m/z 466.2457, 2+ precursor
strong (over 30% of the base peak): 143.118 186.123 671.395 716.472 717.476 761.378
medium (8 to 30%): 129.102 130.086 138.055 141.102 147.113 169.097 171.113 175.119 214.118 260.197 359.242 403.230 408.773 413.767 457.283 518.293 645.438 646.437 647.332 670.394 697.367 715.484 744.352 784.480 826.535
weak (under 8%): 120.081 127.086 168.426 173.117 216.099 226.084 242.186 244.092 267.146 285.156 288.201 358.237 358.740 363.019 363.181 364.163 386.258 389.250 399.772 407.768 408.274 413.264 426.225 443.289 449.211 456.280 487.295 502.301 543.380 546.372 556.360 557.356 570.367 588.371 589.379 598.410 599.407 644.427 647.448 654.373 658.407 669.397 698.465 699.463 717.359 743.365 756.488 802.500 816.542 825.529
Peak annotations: y1 = 175.119 | y2 = 288.201 | y3 = 389.250 | y4 = 518.293 | y5 = 647.332 | y6 = 761.378 | b2 = 171.113 | b3 = 285.156 | y6-18 = 743.365 | y6-17 = 744.352 | b3-18 = 267.146 | a2 = 143.118
Peptide: AVNEETIR (almost certain)
Molecular formula: C38H66N12O15; Calculated monoisotopic mass: 930.4771 Da; Precursor error: -0.2 ppm; Backbone bonds with an ion: 6 of 7; Order taken from the database: A1-V2

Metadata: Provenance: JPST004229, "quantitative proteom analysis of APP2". The sample is from Arabidopsis thaliana. Peptides were produced with trypsin as the protease. The spectra come from Orbitrap Exploris 480, and fragmentation was by HCD.